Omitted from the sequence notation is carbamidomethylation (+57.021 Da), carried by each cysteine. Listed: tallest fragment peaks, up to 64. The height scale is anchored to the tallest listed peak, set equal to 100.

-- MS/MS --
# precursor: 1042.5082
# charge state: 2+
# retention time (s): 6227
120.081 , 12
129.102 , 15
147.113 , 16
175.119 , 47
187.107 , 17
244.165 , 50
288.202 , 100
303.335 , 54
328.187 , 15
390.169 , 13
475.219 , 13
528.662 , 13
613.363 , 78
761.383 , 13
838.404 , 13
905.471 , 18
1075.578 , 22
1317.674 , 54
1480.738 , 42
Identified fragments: y(1) +R 175.12 | y(2) +L 288.20 | y(5) +PLD 613.36 | y(7) +YE 905.47 | y(9) +GL 1075.58 | y(12) +GGQ 1317.67 | y(13) +Y 1480.74 | b(3) +DVL 328.19 | b(4) +M(ox) 475.22 | a(2) 187.11 | int LM(ox)E 390.17
Candidate peptides:
1) DVLM(ox)EYGGQGLYEPLDLR | high
PTMs: oxidation on M4 | Calculated monoisotopic mass: 2082.9932 Da | Error: +4.1 ppm | Bonds covered: 9 of 17 | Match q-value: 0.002

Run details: The sample was digested using trypsin. The mass spectrometer was Q Exactive HF.